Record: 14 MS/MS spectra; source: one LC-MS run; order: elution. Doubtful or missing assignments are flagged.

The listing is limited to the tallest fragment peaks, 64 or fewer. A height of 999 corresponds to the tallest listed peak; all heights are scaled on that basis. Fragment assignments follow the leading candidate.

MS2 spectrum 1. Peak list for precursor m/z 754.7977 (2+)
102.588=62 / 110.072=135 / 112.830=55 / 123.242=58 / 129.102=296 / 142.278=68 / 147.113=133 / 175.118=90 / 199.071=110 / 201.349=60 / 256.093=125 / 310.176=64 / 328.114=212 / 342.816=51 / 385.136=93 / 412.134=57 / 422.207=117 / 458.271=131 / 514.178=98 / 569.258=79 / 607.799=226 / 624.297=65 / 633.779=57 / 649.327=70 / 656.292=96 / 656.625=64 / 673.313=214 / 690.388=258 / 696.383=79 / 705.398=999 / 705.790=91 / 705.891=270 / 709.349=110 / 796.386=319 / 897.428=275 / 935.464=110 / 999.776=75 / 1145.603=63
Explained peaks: y1-H2O at 129.102, y1 at 147.113, b3-H3PO4 at 256.093, b4-H3PO4 at 385.136, y3 at 422.207, b5-H3PO4 at 514.178, y10-H2O^2+ at 569.258, y6 at 709.349, y7 at 796.386, y8 at 897.428
Top hit: DAS[Phospho]EETSTSVM[Oxidation]QK
Confidence in the match: high, 98%
Alternatives: -
Modifications: phosphorylation on S3 and oxidation on M11 | From protein: Nonsense-mediated mRNA decay factor SMG9 (SMG9, Q9H0W8) | Species: Homo sapiens

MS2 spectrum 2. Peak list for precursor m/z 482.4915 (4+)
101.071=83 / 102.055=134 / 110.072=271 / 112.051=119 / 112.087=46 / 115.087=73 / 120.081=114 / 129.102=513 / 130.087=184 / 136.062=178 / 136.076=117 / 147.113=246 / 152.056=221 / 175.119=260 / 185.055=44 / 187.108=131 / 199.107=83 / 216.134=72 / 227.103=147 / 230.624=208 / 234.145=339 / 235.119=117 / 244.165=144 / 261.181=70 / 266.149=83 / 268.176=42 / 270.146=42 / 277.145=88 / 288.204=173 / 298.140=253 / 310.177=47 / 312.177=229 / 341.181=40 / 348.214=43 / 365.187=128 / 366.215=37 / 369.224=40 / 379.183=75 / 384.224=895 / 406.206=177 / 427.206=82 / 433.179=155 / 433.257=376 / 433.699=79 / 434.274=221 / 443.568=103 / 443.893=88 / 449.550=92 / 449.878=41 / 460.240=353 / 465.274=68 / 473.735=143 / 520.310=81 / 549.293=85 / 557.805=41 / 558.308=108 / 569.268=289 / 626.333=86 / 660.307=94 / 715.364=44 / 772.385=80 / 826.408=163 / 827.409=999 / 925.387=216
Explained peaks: imm. Q at 101.071, imm. E at 102.055, imm. H at 110.072, imm. R-NH3 at 112.087, y1-H2O at 129.102, y1-NH3 at 130.087, y1 at 147.113, y2-H2O at 216.134, y4^2+ at 230.624, y2 at 234.145, b2-NH3 at 268.176, b6-H3PO4^2+ at 348.214, y4 at 460.240, b8-H3PO4^2+ at 465.274, b10-H3PO4^2+ at 557.805, y7 at 715.364, y8 at 772.385
Top hit: KRVS[Phospho]LEPHQGPGTPESK
Confidence in the match: fairly high, 90%
Alternatives: -
Modifications: phosphorylation on S4 | From protein: Nuclear mitotic apparatus protein 1 (NUMA1, Q14980) | Species: Homo sapiens

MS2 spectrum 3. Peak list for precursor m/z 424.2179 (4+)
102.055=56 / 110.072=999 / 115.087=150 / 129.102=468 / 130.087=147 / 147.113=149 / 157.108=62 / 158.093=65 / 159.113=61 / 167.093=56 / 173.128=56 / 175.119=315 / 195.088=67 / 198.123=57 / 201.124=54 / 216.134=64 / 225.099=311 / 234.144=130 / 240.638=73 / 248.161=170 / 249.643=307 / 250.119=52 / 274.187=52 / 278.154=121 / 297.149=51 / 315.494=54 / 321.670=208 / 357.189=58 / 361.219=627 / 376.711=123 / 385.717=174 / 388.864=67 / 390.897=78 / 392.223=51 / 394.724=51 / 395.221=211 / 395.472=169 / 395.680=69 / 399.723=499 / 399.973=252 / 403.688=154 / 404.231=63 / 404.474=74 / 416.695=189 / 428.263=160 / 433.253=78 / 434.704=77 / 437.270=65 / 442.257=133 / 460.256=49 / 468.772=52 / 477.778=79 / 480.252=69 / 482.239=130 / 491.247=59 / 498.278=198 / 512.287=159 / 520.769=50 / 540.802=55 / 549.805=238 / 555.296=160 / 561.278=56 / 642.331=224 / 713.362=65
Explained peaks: imm. H at 110.072, b2^2+ at 157.108, y1-NH3 at 158.093, internal GH-CO at 167.093, internal SL-CO at 173.128, y1 at 175.119, internal GH at 195.088, internal SL at 201.124, internal HS at 225.099, y4-H2O^2+ at 240.638, b4-H3PO4^2+ at 248.161, y4^2+ at 249.643, y2 at 274.187, y5^2+ at 278.154, b4^2+ at 297.149, y6^2+ at 321.670, y7^2+ at 357.189, y3 at 361.219, b7-H3PO4^2+ at 385.717, parent-H3PO4^4+ at 399.723, parent-H3PO4^4+ M+1 at 399.973, b7^2+ at 434.704, b8-H3PO4^2+ at 442.257, b9-H3PO4^2+ at 477.778, b8-H2O^2+ at 482.239, b8^2+ at 491.247, y4 at 498.278, b11-H3PO4^2+ at 549.805, y5 at 555.296, b10-H2O^2+ at 561.278, y6 at 642.331, y7 at 713.362
Top hit: RRLS[Phospho]STSLASGHSVR
Confidence in the match: fairly high, 90%
Alternatives: -
Modifications: phosphorylation on S4 | From protein: Serine/threonine-protein kinase D2 (PRKD2, Q9BZL6) | Species: Homo sapiens

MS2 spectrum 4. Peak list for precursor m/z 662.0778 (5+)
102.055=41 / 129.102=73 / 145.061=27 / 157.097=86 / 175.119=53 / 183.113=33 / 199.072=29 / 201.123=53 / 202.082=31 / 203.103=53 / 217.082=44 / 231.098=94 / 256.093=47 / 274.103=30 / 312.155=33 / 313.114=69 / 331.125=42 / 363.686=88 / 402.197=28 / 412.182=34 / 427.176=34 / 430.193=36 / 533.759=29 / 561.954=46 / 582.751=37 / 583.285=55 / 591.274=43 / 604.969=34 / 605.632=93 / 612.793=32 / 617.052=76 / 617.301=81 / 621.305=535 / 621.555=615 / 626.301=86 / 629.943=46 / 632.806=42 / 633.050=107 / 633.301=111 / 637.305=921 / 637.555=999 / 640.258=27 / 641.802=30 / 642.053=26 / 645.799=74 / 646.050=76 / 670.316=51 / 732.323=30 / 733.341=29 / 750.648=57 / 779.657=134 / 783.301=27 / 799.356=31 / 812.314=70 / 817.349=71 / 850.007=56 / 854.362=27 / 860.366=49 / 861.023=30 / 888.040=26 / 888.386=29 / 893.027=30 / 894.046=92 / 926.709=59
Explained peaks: imm. E at 102.055, a2 at 129.102, b2 at 157.097, y1 at 175.119, y5^2+ at 363.686, a5 at 402.197, b5-H2O at 412.182, y9^3+ at 427.176, b5 at 430.193, y8-H3PO4^2+ at 533.759, y8^2+ at 582.751, y9-H3PO4^2+ at 591.274, y9^2+ at 640.258, y19^3+ at 783.301, y20^3+ at 812.314, y21^3+ at 850.007, y22^3+ at 893.027, y23^3+ at 926.709
Top hit: VGGSEVTELSGSGHDSSYYDDRS[Phospho]DHERER
Confidence in the match: fairly high, 85%
Alternatives: something unlisted - very low, 15%
Modifications: phosphorylation on S23 | From protein: Bromodomain-containing protein 9 (BRD9, Q9H8M2) | Species: Homo sapiens

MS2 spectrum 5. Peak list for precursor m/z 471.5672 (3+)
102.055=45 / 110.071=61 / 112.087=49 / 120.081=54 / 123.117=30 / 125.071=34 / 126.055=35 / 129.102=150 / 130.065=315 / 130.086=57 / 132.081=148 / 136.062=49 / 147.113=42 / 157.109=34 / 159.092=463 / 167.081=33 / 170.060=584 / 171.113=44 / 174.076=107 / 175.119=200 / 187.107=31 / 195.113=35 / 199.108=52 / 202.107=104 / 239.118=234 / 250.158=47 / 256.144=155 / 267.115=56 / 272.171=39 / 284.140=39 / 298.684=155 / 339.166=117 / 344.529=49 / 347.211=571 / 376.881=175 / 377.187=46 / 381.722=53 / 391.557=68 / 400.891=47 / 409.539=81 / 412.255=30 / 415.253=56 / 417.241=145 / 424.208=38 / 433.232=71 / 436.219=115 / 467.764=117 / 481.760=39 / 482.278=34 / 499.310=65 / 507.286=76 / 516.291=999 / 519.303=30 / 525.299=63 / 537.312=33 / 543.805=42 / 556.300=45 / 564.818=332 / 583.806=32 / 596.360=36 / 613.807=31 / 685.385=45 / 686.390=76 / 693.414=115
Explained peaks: imm. R-NH3 at 112.087, y1-H2O at 157.109, imm. W at 159.092, internal PT-CO at 171.113, y1 at 175.119, internal PP at 195.113, internal PT at 199.108, y4^2+ at 250.158, a2 at 256.144, b2 at 284.140, y5^2+ at 298.684, y6^2+ at 347.211, y10^3+ at 377.187, y7-H3PO4^2+ at 381.722, y11^3+ at 409.539, y8-H3PO4^2+ at 417.241, y9-H3PO4^2+ at 467.764, y4-NH3 at 482.278, y4 at 499.310, y10-H3PO4^2+ at 516.291, internal PPPAR at 519.303, y11-H3PO4^2+ at 564.818, y5 at 596.360, y11^2+ at 613.807, y6 at 693.414
Top hit: WPPTAS[Phospho]PPPARR
Confidence in the match: high, 99%
Alternatives: -
Modifications: phosphorylation on S6 | From protein: Microtubule organization protein AKNA (AKNA, Q7Z591) | Species: Homo sapiens

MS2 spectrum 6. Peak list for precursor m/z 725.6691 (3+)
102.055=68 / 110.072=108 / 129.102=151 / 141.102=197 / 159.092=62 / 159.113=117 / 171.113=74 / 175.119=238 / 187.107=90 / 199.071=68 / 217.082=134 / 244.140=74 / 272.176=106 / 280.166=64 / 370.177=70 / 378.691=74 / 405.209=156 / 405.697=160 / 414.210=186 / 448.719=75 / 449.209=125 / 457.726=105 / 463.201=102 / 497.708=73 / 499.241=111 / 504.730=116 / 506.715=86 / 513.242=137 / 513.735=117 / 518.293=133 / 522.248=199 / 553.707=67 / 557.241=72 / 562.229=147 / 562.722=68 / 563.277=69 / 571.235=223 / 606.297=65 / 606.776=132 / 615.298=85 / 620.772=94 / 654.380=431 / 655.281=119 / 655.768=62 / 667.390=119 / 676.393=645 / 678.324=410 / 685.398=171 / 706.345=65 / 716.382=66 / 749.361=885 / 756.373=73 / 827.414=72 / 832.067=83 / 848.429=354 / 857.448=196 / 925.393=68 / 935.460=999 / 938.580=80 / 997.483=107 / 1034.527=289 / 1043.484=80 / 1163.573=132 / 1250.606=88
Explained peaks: imm. E at 102.055, internal VS-CO at 159.113, internal VA at 171.113, y1 at 175.119, internal VS at 187.107, internal SE-H2O at 199.071, internal SE at 217.082, b2 at 244.140, b8-H3PO4^2+ at 378.691, y3 at 405.209, b9-H3PO4^2+ at 414.210, b10-H3PO4^2+ at 457.726, b9^2+ at 463.201, b10-H2O^2+ at 497.708, b10^2+ at 506.715, y4 at 518.293, b11-H3PO4^2+ at 522.248, b11-H2O^2+ at 562.229, b11-NH3^2+ at 562.722, b11^2+ at 571.235, b13-H3PO4^2+ at 615.298, b12^2+ at 620.772, b13-H2O^2+ at 655.281, b13-NH3^2+ at 655.768, y5 at 678.324, y6 at 749.361, b8-H3PO4 at 756.373, b9-H3PO4 at 827.414, y7 at 848.429, b9 at 925.393, y8 at 935.460, y9 at 1034.527, b11-H3PO4 at 1043.484, y10 at 1163.573, y11 at 1250.606
Top hit: SRKGS[Phospho]SGNASEVSVAC[Carbamidomethyl]LTER
Confidence in the match: low, 50%
Alternatives: SRKGSS[Phospho]GNASEVSVAC[Carbamidomethyl]LTER - low, 45%
From protein: Cytospin-A (SPECC1L, Q69YQ0) | Species: Homo sapiens

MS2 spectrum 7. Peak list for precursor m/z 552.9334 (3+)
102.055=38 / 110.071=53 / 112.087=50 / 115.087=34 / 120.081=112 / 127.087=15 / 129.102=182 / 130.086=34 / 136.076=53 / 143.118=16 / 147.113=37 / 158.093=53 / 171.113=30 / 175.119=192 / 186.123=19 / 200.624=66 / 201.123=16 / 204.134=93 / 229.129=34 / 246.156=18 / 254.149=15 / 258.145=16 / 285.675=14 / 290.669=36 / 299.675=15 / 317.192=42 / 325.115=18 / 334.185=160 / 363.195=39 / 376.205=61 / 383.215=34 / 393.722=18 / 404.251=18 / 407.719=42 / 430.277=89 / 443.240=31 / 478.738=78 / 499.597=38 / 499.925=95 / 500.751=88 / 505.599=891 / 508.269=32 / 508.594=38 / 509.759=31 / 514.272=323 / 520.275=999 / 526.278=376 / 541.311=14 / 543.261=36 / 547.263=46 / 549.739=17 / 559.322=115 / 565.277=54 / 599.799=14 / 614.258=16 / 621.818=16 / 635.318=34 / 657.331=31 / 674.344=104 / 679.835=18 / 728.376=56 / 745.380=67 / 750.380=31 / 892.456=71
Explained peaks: imm. E at 102.055, imm. R-NH3 at 112.087, imm. F at 120.081, y1-NH3 at 158.093, y1 at 175.119, b3^2+ at 200.624, y2-NH3 at 229.129, y2 at 246.156, b5-H2O^2+ at 290.669, b5^2+ at 299.675, y3 at 317.192, b6-H3PO4^2+ at 334.185, b3-NH3 at 383.215, b7-H3PO4^2+ at 407.719, y4 at 430.277, b8-H3PO4^2+ at 443.240, b9-H3PO4^2+ at 500.751, parent-H3PO4^3+ at 520.275, y5-H2O at 541.311, parent-NH3^3+ at 547.263, b9^2+ at 549.739, y5 at 559.322, b10-H3PO4^2+ at 565.277, b10^2+ at 614.258, b11-H3PO4^2+ at 621.818, y6-NH3 at 657.331, y6 at 674.344, y7 at 745.380, y8 at 892.456
Top hit: RSRPTS[Phospho]FADELAAR
Confidence in the match: medium, 70%
Alternatives: RSRPT[Phospho]SFADELAAR - very low, 30%

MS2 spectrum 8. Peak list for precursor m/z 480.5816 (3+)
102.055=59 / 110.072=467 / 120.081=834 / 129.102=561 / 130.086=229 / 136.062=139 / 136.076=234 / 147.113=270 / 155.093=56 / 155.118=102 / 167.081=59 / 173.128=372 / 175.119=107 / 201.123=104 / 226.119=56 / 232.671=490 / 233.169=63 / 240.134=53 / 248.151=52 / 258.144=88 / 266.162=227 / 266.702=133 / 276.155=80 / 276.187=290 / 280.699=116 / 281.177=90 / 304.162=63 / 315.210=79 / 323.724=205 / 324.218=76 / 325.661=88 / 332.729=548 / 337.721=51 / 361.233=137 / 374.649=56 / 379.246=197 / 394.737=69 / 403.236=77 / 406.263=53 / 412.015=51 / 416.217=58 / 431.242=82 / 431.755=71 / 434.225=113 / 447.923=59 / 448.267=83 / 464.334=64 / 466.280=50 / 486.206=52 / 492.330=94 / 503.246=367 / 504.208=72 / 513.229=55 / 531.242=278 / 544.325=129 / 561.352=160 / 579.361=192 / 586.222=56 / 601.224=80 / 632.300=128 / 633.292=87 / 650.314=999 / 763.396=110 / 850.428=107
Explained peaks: imm. E at 102.055, imm. H at 110.072, imm. F at 120.081, y1-H2O at 129.102, y1-NH3 at 130.086, y1 at 147.113, internal IS-CO at 173.128, internal IS at 201.123, b2-H2O at 248.151, y2-H2O at 258.144, b2 at 266.162, y2 at 276.155, b5-H2O^2+ at 281.177, y6-H3PO4^2+ at 325.661, b6-H2O^2+ at 337.721, b3-H2O at 361.233, y6^2+ at 374.649, b3 at 379.246, y4-H2O at 416.217, y4 at 434.225, parent-H3PO4^3+ at 447.923, a4 at 464.334, b4 at 492.330, y5-H3PO4 at 503.246, b5-H2O at 561.352, b5 at 579.361, y5 at 601.224, y6-H3PO4 at 650.314, y7-H3PO4 at 763.396, y8-H3PO4 at 850.428
Top hit: HKIISIFS[Phospho]GTEK
Confidence in the match: fairly high, 95%
Alternatives: -
Modifications: phosphorylation on S8 | From protein: Serine/threonine-protein kinase PAK 2 (PAK2, Q13177) | Species: Homo sapiens

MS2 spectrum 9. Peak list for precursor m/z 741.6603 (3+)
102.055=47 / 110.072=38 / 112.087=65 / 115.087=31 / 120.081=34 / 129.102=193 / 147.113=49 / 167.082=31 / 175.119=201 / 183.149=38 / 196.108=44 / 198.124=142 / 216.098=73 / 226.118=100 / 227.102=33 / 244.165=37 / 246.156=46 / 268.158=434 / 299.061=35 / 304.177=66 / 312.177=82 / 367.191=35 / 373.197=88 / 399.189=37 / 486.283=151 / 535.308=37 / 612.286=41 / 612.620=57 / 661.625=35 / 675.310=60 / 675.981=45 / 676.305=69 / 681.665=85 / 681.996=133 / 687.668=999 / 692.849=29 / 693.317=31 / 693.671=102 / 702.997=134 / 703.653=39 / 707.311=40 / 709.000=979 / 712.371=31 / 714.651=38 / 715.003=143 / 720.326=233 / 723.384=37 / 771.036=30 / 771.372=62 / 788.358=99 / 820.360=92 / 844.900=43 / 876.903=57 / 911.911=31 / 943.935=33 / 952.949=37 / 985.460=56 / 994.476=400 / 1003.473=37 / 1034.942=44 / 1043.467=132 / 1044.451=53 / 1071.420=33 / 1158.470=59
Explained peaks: imm. E at 102.055, imm. R-NH3 at 112.087, imm. F at 120.081, y1 at 175.119, internal GGT at 216.098, y4^2+ at 268.158, b2 at 304.177, y6-CH4SO^2+ at 367.191, b3-H3PO4 at 373.197, y6^2+ at 399.189, b4-H3PO4 at 486.283, y4 at 535.308, y13-CH4SO^2+ at 675.310, y13^2+ at 707.311, parent-H3PO4^3+ at 709.000, b6-H3PO4 at 712.371, parent-CH4SO^3+ at 720.326, y15-CH4SO^2+ at 788.358, y15^2+ at 820.360, y16-CH4SO^2+ at 844.900, y16^2+ at 876.903
Top hit: RFS[Phospho]IPESGQGGTEM[Oxidation]DGFRR
Confidence in the match: fairly high, 90%
Alternatives: -
Modifications: phosphorylation on S3 and oxidation on M14 | From protein: Receptor-interacting serine/threonine-protein kinase 3 (RIPK3, Q9Y572) | Species: Homo sapiens

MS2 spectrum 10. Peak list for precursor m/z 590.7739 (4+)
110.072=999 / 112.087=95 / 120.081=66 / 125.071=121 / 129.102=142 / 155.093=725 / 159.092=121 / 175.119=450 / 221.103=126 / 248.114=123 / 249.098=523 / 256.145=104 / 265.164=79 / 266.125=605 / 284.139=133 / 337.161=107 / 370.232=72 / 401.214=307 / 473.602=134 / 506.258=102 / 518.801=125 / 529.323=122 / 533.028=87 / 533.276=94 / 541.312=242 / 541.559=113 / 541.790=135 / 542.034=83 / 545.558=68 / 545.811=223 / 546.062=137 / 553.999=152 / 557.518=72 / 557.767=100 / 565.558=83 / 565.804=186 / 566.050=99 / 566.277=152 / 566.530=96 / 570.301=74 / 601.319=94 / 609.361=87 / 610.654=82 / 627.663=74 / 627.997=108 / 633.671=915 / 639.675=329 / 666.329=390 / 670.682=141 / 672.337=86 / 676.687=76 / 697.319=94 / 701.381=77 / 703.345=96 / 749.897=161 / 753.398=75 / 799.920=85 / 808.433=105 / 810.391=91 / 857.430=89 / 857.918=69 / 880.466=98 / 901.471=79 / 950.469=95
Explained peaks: imm. H at 110.072, imm. R-NH3 at 112.087, imm. W at 159.092, y1 at 175.119, b2-H2O at 248.114, b2-NH3 at 249.098, b2 at 266.125, y3 at 401.214, y12^3+ at 506.258, y9-H3PO4^2+ at 518.801, parent-H3PO4^4+ at 566.277, parent-H3PO4^4+ M+1 at 566.530, y14-H3PO4^2+ at 857.430, y15-H3PO4^2+ at 950.469
Top hit: HQPWQS[Phospho]PERPLSRLS[Phospho]PER
Confidence in the match: low, 60%
Alternatives: HQPWQS[Phospho]PERPLS[Phospho]RLSPER - very low, 30%
From protein: Zinc phosphodiesterase ELAC protein 2 (ELAC2, Q9BQ52) | Species: Homo sapiens

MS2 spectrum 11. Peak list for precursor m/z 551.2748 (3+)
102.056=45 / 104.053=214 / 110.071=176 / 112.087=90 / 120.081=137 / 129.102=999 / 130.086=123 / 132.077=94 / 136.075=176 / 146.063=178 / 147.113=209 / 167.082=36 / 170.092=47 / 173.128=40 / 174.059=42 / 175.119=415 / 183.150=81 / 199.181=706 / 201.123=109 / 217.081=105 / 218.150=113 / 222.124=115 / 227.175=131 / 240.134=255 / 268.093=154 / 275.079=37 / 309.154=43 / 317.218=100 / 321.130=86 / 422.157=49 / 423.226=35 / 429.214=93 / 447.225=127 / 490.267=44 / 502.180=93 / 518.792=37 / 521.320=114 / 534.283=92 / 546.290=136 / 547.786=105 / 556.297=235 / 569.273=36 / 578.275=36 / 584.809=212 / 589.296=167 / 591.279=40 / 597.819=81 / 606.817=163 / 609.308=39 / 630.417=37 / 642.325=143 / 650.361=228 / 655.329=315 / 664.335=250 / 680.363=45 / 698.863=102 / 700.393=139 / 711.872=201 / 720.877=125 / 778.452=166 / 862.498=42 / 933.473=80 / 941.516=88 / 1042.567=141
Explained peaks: imm. E at 102.056, imm. R-NH3 at 112.087, imm. F at 120.081, y1-H2O at 129.102, y1-NH3 at 130.086, imm. Y at 136.075, y1 at 147.113, a2 at 199.181, b2 at 227.175, y4 at 521.320, y9-H3PO4^2+ at 556.297, y10-H3PO4^2+ at 606.817, y5 at 650.361, y11-H3PO4^2+ at 664.335, y12-H3PO4^2+ at 720.877, y6 at 778.452, y7 at 941.516, y8 at 1042.567
Top hit: LLDTS[Phospho]TYKEAFRK
Confidence in the match: fairly high, 95%
Alternatives: -
Modifications: phosphorylation on S5 | From protein: Phosphomevalonate kinase (PMVK, Q15126) | Species: Homo sapiens

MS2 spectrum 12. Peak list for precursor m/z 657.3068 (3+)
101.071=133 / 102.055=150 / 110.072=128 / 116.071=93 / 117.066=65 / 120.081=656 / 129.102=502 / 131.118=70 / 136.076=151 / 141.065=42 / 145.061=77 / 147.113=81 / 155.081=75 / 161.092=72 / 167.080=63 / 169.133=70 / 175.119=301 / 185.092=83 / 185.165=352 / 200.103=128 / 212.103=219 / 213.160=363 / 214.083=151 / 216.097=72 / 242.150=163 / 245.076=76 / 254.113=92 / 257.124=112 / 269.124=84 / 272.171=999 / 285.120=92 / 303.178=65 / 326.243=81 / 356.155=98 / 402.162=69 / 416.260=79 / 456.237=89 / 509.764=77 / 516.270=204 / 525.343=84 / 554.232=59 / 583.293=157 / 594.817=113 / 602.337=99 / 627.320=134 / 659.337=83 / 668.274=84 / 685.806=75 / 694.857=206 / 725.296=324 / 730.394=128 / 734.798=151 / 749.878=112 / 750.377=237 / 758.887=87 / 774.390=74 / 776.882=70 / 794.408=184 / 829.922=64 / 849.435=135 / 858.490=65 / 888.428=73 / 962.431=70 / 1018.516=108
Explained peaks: imm. Q at 101.071, imm. E at 102.055, a2 at 117.066, b2 at 145.061, y1 at 175.119, b3-H3PO4 at 214.083, b4-H3PO4 at 285.120, y2 at 303.178, b5-H3PO4 at 356.155, y3 at 416.260, y7^2+ at 509.764, y9^2+ at 594.817, y4 at 602.337, y10^2+ at 659.337, y11^2+ at 694.857, y5 at 730.394, y12-H2O^2+ at 749.878, y12-NH3^2+ at 750.377, y12^2+ at 758.887, y13^2+ at 794.408, y14^2+ at 829.922, y6 at 858.490, y7 at 1018.516
Top hit: SGS[Phospho]AAQAEGLC[Carbamidomethyl]KQWLQR
Confidence in the match: medium, 80%
Alternatives: S[Phospho]GSAAQAEGLC[Carbamidomethyl]KQWLQR - very low, 20%
From protein: Dol-P-Man:Man(5)GlcNAc(2)-PP-Dol alpha-1,3-mannosyltransferase (ALG3, Q92685) | Species: Homo sapiens

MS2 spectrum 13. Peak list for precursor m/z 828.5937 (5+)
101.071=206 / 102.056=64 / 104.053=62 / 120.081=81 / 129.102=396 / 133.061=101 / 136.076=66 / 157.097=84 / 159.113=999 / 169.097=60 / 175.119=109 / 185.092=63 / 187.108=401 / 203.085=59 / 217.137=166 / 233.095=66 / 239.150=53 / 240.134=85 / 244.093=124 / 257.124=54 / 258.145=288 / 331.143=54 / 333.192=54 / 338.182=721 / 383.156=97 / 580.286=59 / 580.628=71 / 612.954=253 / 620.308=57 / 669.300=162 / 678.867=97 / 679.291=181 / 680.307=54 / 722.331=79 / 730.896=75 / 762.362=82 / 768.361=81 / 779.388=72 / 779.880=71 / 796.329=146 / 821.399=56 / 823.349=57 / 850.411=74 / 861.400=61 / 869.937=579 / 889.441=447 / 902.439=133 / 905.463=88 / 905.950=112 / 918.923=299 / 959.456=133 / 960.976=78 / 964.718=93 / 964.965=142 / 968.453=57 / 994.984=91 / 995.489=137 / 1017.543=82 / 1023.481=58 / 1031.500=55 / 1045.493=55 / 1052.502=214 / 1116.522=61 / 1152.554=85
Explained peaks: imm. Q at 101.071, imm. E at 102.056, imm. M at 104.053, imm. Y at 136.076, internal PS-CO at 157.097, a2 at 159.113, b2-H2O at 169.097, y1 at 175.119, internal PS at 185.092, b2 at 187.108, internal AM at 203.085, b3-H2O at 240.134, internal QD at 244.093, internal QQ at 257.124, b3 at 258.145, internal AMQ at 331.143, y2 at 338.182, y15^3+ at 612.954, y11^2+ at 678.867, y5 at 679.291, b13^2+ at 730.896, y12^2+ at 762.362, b21^3+ at 768.361, y14-H3PO4^2+ at 821.399, y14-H2O^2+ at 861.400, y15-H3PO4^2+ at 869.937, y7 at 889.441, b16^2+ at 902.439, y16-H3PO4^2+ at 905.463, y15^2+ at 918.923, b18^2+ at 994.984, b18^2+ M+1 at 995.489, y8 at 1017.543, b19^2+ at 1052.502, b20^2+ at 1116.522
Top hit: SVAMQQKPTAYVRPMDGQDQAPSES[Phospho]PELKPLPEDYR
Confidence in the match: fairly high, 85%
Alternatives: something unlisted - very low, 15%
Modifications: phosphorylation on S25 | From protein: AF4/FMR2 family member 1 (AFF1, P51825) | Species: Homo sapiens

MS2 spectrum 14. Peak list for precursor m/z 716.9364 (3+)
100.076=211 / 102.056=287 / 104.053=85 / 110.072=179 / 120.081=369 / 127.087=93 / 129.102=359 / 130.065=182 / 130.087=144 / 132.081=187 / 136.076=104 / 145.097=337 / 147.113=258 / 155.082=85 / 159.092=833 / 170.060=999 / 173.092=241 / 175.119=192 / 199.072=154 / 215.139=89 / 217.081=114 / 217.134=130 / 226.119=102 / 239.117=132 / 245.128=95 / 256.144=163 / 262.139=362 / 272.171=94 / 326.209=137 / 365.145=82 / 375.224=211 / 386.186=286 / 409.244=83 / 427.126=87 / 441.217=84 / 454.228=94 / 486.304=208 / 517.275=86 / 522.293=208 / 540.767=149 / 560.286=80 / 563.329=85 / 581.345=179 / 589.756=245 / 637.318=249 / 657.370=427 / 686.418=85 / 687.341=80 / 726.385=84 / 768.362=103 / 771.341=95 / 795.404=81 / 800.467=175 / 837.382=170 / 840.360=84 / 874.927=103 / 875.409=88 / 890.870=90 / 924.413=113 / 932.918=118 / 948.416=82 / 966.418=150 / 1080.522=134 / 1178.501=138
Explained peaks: imm. E at 102.056, imm. M at 104.053, imm. H at 110.072, imm. F at 120.081, y1-H2O at 129.102, y1-NH3 at 130.087, a2 at 145.097, y1 at 147.113, b2-H2O at 155.082, b2 at 173.092, y2 at 262.139, y3 at 375.224, y4 at 522.293, y5 at 637.318, y6 at 768.362, b8-H3PO4 at 771.341, y7-H3PO4 at 837.382, y8-H3PO4 at 966.418
Top hit: ATSSHFS[Phospho]ASEES[Phospho]MDFLDK
Confidence in the match: low, 40%
Alternatives: ATSSHFSAS[Phospho]EES[Phospho]MDFLDK - very low, 20%; ATSS[Phospho]HFSASEES[Phospho]MDFLDK - very low, 15%; ATS[Phospho]SHFSASEES[Phospho]MDFLDK - very low, 15%
From protein: MYND-type zinc finger-containing chromatin reader ZMYND8 (ZMYND8, Q9ULU4) | Species: Homo sapiens

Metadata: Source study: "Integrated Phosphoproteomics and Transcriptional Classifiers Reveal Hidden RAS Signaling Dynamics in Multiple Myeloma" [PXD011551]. The biological source of the sample is Homo sapiens. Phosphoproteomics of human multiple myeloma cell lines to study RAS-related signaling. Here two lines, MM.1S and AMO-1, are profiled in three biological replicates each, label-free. The digestion used trypsin. The spectra come from Q Exactive Plus, and fragmentation was by HCD.